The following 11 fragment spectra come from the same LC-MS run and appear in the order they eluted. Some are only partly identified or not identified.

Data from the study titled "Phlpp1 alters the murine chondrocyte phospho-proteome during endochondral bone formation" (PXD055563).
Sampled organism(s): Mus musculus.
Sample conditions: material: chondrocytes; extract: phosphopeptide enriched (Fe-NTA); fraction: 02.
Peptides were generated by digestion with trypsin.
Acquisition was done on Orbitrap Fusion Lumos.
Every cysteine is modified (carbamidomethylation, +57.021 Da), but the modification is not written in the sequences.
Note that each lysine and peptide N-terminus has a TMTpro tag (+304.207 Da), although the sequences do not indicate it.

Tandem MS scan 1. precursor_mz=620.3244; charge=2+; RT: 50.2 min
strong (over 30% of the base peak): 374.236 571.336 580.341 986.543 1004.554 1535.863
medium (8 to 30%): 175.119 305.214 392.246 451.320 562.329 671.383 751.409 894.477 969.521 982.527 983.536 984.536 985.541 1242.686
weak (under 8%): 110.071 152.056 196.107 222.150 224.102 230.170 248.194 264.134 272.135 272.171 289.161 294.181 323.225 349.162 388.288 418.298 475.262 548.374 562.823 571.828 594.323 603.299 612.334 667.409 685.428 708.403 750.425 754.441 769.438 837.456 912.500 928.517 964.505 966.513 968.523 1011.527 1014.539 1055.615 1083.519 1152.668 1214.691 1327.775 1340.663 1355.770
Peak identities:
ion	m/z
y(1) +R	175.119
y(2) +N	289.161
y(4) +SV	475.262
y(6) +PV	671.383
y(2)-NH3	272.135
y(7)-H2O	750.425
y(7)-NH3	751.409
b(4)-H3PO4	667.409
b(5)-H3PO4	754.441
prec-H3PO4++	571.336
whole tag	305.214
Leading candidate: S(+79.97)PPVSVNR [0.99]
PTMs: phosphorylation on S1
Source protein: Treacle protein (Tcof1, O08784)
Neutral mass: 1238.634 Da

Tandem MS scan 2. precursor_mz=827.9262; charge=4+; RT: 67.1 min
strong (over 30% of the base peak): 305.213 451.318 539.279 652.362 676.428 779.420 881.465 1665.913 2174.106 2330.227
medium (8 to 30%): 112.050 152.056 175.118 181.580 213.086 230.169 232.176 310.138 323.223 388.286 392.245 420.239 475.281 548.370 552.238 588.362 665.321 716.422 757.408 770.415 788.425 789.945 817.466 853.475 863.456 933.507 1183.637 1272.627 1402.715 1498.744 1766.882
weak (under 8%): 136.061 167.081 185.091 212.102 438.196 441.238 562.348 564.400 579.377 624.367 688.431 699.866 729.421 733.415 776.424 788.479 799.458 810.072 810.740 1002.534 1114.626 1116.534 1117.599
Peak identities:
ion	m/z
y(1) +K	451.318
y(2) +Q	579.377
y(3) +P	676.428
y(5) +PC	933.507
y(16)+++	810.072
b(1) +S	392.245
b(2) +M(+15.99)	539.279
b(3) +L	652.362
b(5) +QT	881.465
y(2)-NH3	562.348
y(6)-H3PO4	1002.534
y(9)-H3PO4++	789.945
y(10)-H3PO4	1665.913
y(16)-H3PO4	2330.227
b(2)-CH4SO	475.281
b(3)-CH4SO	588.362
b(4)-CH4SO	716.422
b(5)-CH4SO	817.466
b(5)-H2O	863.456
a(3)	624.367
a(5)	853.475
int PPD	310.138
int PPDQ	438.196
int PPDQN	552.238
int PPDQNL	665.321
whole tag	305.213
Leading candidate: SM(+15.99)LQTPPDQNLSGSKS(+79.97)PCPQK [0.90]; or SM(+15.99)LQTPPDQNLSGS(+79.97)KSPCPQK [0.05]
PTMs: oxidation on M2 and phosphorylation on S16
Source protein: Serine/arginine repetitive matrix protein 2 (Srrm2, Q8BTI8)
Neutral mass: 3307.676 Da

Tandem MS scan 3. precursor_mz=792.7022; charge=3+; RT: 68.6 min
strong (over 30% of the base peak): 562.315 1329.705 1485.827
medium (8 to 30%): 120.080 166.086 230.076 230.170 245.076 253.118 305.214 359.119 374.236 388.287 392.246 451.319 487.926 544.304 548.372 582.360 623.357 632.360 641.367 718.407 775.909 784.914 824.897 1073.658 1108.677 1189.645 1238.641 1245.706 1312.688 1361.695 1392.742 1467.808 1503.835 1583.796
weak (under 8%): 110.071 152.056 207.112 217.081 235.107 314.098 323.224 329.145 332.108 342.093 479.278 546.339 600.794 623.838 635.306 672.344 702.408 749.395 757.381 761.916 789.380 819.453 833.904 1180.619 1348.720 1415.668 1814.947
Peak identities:
ion	m/z
y(1) +F	166.086
y(2) +S	253.118
b(1) +S	392.246
b(2) +S	479.278
b(5) +T(+79.97)PK	1189.645
b(6)++ +G	623.838
b(7) +D	1361.695
b(10)++ +M(+15.99)SA	833.904
y(2)-H2O	235.107
b(3)-H3PO4	562.315
b(5)-H3PO4++	546.339
b(7)-H3PO4++	632.360
b(7)-H2O++	672.344
b(9)-H3PO4++	749.395
b(9)-H2O++	789.380
b(10)-H3PO4++	784.914
b(10)-H2O++	824.897
int DES-H2O	314.098
int VND	329.145
int DES	332.108
int NDE	359.119
int PKGD	702.408
imm F	120.080
whole tag	305.214
Leading candidate: SST(+79.97)PKGDM(+15.99)SAVNDESF [0.95]
PTMs: phosphorylation on T3 and oxidation on M8
Source protein: RING1 and YY1-binding protein (Rybp, Q8CCI5)
Neutral mass: 2375.085 Da

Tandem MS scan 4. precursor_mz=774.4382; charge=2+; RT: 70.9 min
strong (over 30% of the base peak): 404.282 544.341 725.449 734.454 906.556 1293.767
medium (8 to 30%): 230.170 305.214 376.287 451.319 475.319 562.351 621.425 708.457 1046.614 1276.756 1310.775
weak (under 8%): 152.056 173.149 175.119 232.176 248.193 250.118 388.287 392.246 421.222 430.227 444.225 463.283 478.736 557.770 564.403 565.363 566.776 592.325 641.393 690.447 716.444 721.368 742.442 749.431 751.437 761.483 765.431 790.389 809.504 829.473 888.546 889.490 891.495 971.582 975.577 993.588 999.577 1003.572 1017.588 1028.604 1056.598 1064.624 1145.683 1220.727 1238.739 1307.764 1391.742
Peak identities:
ion	m/z
y(1) +K	451.319
y(2) +L	564.403
y(3) +G	621.425
y(4) +S	708.457
y(5) +T	809.504
y(6) +P	906.556
b(1) +V	404.282
b(2) +A	475.319
y(4)-H2O	690.447
y(6)-H2O	888.546
y(7)-H3PO4	975.577
y(8)-H3PO4	1046.614
b(3)-H3PO4	544.341
b(4)-H3PO4	641.393
b(5)-H3PO4	742.442
b(6)-H3PO4	829.473
b(8)-H3PO4	999.577
a(1)	376.287
prec-H3PO4++	725.449
prec-H2O++	765.431
whole tag	305.214
Leading candidate: VAS(+79.97)PTSGLK [0.99]
PTMs: phosphorylation on S3
Source protein: Insulin receptor substrate 2 (Irs2, P81122)
Neutral mass: 1546.862 Da

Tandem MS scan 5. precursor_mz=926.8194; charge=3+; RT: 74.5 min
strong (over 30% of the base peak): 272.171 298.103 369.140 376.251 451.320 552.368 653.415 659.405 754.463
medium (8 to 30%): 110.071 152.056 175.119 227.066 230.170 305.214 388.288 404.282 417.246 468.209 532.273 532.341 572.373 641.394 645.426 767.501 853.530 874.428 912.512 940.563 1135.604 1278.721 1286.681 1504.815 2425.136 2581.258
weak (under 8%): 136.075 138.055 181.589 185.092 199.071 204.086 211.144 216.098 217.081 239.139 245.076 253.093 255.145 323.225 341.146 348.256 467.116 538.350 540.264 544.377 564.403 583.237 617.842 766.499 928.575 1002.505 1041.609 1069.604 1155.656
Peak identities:
ion	m/z
y(1) +K	451.320
y(2) +T	552.368
y(3) +T	653.415
y(4) +T	754.463
y(5) +V	853.530
y(6) +S	940.563
y(7) +T	1041.609
y(8) +N	1155.656
b(1) +A	376.251
b(3) +PV	572.373
b(4) +S	659.405
b(4)-H2O	641.394
b(7)-H3PO4	912.512
a(1)	348.256
a(3)	544.377
whole tag	305.214
Leading candidate: APVSPSS(+79.97)PSGVSSVNTSVTTTK [0.65]; or APVSPS(+79.97)SPSGVSSVNTSVTTTK [0.25]
Source protein: Golgin subfamily A member 5 (Golga5, Q9QYE6)
Neutral mass: 2777.436 Da

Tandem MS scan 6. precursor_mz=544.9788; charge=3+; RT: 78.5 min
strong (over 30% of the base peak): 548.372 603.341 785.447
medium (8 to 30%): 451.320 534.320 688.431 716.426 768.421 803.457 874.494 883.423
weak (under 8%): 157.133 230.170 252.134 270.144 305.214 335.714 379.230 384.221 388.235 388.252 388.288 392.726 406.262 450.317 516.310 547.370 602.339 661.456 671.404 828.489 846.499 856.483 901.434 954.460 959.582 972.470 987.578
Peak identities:
ion	m/z
y(1) +K	451.320
y(2) +P	548.372
y(3) +L	661.456
b(1) +T	406.262
b(2) +Q	534.320
b(5) +S(+79.97)LS	901.434
b(6) +A	972.470
b(2)-H2O	516.310
b(3)-H3PO4	603.341
b(4)-H3PO4	716.426
b(5)-H3PO4	803.457
b(5)-H2O	883.423
b(6)-H3PO4	874.494
b(6)-H2O	954.460
b(7)-H3PO4	987.578
whole tag	305.214
Leading candidate: TQS(+79.97)LSALPK [0.99]
PTMs: phosphorylation on S3
Source protein: Protein capicua homolog (Cic, Q924A2)
Neutral mass: 1631.915 Da

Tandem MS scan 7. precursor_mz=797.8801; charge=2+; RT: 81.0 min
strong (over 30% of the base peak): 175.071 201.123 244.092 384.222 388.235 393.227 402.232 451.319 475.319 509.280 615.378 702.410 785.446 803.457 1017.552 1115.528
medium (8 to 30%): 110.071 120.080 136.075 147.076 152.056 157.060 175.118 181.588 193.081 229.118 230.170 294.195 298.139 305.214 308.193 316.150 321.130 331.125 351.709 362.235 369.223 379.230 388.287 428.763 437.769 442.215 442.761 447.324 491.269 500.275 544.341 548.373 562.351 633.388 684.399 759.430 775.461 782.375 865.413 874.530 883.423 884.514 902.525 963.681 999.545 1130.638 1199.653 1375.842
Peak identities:
ion	m/z
y(2) +SS	193.081
b(1) +G	362.235
b(2) +L	475.319
b(3) +S	562.351
b(4) +A	633.388
b(8)	1115.528
y(2)-H2O	175.071
b(3)-H2O	544.341
b(4)-H2O	615.378
b(5)-H3PO4	702.410
b(5)-H2O	782.375
b(6)-H3PO4	803.457
b(6)-H2O	883.423
b(7)-H3PO4	902.525
b(8)-H3PO4	1017.552
b(9)-H3PO4	1130.638
a(2)	447.324
int TVD-H2O	298.139
int TVD	316.150
whole tag	305.214
Leading candidate: GLSAS(+79.97)TVDLSSSS [0.55]; or GLS(+79.97)ASTVDLSSSS [0.45]
Source protein: Kinesin light chain 4 (Klc4, Q9DBS5)
Neutral mass: 1593.746 Da

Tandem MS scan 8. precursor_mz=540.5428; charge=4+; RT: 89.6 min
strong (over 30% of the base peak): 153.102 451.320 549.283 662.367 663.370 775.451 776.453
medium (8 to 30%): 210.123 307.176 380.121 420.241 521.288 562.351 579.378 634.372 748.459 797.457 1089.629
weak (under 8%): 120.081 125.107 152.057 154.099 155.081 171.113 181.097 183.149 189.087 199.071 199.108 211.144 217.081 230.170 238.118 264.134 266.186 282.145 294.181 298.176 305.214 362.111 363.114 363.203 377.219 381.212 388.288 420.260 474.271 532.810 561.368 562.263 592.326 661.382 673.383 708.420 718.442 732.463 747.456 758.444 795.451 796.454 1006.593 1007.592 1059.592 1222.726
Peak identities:
ion	m/z
y(1) +K	451.320
y(2) +Q	579.378
y(3) +E	708.420
y(4) +S	795.451
b(1) +D	420.241
b(2) +E	549.283
b(3) +I	662.367
b(4) +L	775.451
y(2)-H2O	561.368
y(2)-NH3	562.351
a(2)	521.288
a(3)	634.372
a(4)	747.456
int PT-CO	171.113
int PT-H2O	181.097
int LP-CO	183.149
int SE-CO	189.087
int SE-H2O	199.071
int PT	199.108
int LP	211.144
int SE	217.081
int PIS	298.176
int PTT(+79.97)-H2O	362.111
int PTT(+79.97)	380.121
whole tag	305.214
Leading candidate: DEILPTT(+79.97)PISEQK [0.75]; or DEILPT(+79.97)TPISEQK [0.20]
Source protein: Small ribosomal subunit protein uS3 (Rps3, P62908)
Neutral mass: 2158.142 Da

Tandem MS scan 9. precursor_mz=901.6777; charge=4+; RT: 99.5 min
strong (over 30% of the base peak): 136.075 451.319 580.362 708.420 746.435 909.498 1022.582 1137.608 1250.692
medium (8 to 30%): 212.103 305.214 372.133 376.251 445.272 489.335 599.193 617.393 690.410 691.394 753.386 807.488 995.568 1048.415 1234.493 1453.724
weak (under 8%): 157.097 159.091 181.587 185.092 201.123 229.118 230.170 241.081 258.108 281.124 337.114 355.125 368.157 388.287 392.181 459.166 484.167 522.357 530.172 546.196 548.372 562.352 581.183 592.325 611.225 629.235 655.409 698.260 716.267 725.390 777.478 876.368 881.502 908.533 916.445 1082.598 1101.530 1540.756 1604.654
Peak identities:
ion	m/z
y(1) +K	451.319
y(2) +E	580.362
y(3) +Q	708.420
y(4) +V	807.488
y(5) +T	908.533
y(6) +S	995.568
y(7) +S	1082.598
y(10) +PNC	1453.724
y(11) +S	1540.756
b(1) +A	376.251
b(2) +I	489.335
b(3) +Q	617.393
b(4) +E	746.435
b(5) +Y	909.498
b(6) +I	1022.582
b(7) +D	1137.608
b(8) +L	1250.692
y(2)-H2O	562.352
y(3)-H2O	690.410
y(3)-NH3	691.394
a(5)	881.502
int SP-CO	157.097
int SP	185.092
int LS	201.123
int PN	212.103
int ID	229.118
int QE	258.108
int PNC	372.133
int YID	392.181
int SPNC	459.166
int PNCSS	546.196
imm Y	136.075
whole tag	305.214
Leading candidate: AIQEYIDLSS(+79.97)DTEDVSPNCSSTVQEK [0.35]; or AIQEYIDLS(+79.97)SDTEDVSPNCSSTVQEK [0.25]; or AIQEYIDLSSDTEDVS(+79.97)PNCSSTVQEK [0.20]; or AIQEYIDLSSDT(+79.97)EDVSPNCSSTVQEK [0.15]
Source protein: SWI/SNF-related matrix-associated actin-dependent regulator of chromatin subfamily A containing DEAD/H box 1 (Smarcad1, Q04692)
Neutral mass: 3602.682 Da

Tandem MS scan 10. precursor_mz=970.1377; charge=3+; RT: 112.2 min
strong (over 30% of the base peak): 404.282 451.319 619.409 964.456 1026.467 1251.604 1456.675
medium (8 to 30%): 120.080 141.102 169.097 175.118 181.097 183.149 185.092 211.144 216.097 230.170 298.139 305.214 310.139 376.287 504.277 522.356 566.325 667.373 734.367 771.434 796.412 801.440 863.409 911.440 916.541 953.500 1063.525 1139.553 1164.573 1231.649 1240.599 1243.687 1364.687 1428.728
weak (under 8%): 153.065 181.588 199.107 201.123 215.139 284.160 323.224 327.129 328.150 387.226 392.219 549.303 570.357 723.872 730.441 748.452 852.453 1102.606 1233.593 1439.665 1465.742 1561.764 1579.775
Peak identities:
ion	m/z
y(1) +R	175.118
y(4) +TLD	504.277
y(6) +TE	734.367
y(7) +E	863.409
y(8) +T	964.456
y(9) +V	1063.525
y(10) +T	1164.573
y(11) +S	1251.604
y(12) +L	1364.687
y(13) +T	1465.742
y(14) +N	1579.775
b(1) +V	404.282
y(11)-H2O	1233.593
y(14)-H2O	1561.764
b(3)-H3PO4	570.357
b(6)-H3PO4	801.440
b(9)-H3PO4	1102.606
b(10)-H3PO4	1231.649
a(1)	376.287
whole tag	305.214
Leading candidate: VPS(+79.97)SGSSTLENTLSTVTETETLDR [0.40]; or VPSS(+79.97)GSSTLENTLSTVTETETLDR [0.20]; or VPSSGS(+79.97)STLENTLSTVTETETLDR [0.20]; or VPSSGSS(+79.97)TLENTLSTVTETETLDR [0.10]
Neutral mass: 2907.391 Da

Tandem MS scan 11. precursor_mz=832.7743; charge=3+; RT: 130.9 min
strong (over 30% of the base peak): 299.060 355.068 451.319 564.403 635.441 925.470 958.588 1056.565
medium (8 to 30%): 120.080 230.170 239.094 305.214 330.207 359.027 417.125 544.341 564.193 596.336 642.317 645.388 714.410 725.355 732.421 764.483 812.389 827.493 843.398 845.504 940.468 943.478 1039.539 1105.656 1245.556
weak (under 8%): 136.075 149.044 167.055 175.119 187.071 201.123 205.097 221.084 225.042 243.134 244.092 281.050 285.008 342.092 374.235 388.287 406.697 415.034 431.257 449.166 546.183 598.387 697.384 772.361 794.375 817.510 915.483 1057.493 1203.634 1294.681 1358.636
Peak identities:
ion	m/z
y(1) +K	451.319
y(2) +L	564.403
y(3) +A	635.441
y(4) +E	764.483
b(3) +S(+79.97)GI	642.317
b(6) +TSL	943.478
b(7) +L	1056.565
b(8) +F	1203.634
y(4)-NH3++	374.235
b(2)-H3PO4	431.257
b(3)-H3PO4	544.341
b(4)-H3PO4	645.388
b(4)-H2O	725.355
b(5)-H3PO4	732.421
b(5)-H2O	812.389
b(6)-H3PO4	845.504
b(6)-H2O	925.470
b(7)-H3PO4	958.588
b(8)-H3PO4	1105.656
a(6)	915.483
int GE	187.071
int SL	201.123
int FG	205.097
int LE	243.134
int GEDD	417.125
int FGED	449.166
imm F	120.080
whole tag	305.214
Leading candidate: S(+79.97)GITSLLFGEDDLEALK [0.99]
PTMs: phosphorylation on S1
Source protein: Small G protein signaling modulator 3 (Sgsm3, Q8VCZ6)
Neutral mass: 2495.301 Da